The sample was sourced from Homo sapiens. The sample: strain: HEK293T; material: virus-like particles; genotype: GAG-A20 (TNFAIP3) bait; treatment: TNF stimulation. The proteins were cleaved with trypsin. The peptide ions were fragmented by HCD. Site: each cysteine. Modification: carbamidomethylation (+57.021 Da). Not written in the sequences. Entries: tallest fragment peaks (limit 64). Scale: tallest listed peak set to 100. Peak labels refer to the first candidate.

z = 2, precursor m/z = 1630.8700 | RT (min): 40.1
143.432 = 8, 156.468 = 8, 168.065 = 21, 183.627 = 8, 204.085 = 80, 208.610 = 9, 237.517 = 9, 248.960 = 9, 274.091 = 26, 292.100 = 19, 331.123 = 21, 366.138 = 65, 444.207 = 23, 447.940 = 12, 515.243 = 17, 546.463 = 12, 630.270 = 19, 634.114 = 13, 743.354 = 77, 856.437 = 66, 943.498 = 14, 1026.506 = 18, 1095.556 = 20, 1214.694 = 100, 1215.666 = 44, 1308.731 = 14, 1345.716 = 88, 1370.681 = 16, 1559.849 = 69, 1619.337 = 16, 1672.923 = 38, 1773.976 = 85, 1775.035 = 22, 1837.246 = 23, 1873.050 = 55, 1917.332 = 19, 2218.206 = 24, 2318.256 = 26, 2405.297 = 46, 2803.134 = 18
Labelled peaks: 1214.694: y10, 1345.716: y11 +M, 1559.849: y13 +TI, 1672.923: y14 +I, 1773.976: y15 +T, 1873.050: y16 +V, 2318.256: y21, 2405.297: y22 +S, 331.123: b3 +DSQ, 444.207: b4 +I, 515.243: b5 +A, 630.270: b6 +D, 743.354: b7 +I, 856.437: b8 +L, 1026.506: b10-H2O, 1370.681: b14-H2O
Suggested sequence: DSQIADILSTSGTVVTITIMPAFIFEHIIK (strong, 90%)
Explained intensity: 60% | Bonds covered: 13 of 29 | Protein match: Syntenin-1 (SDCBP, O00560) | Position in protein: 251-280 | Organism: Homo sapiens | Neutral mass: 3259.725 Da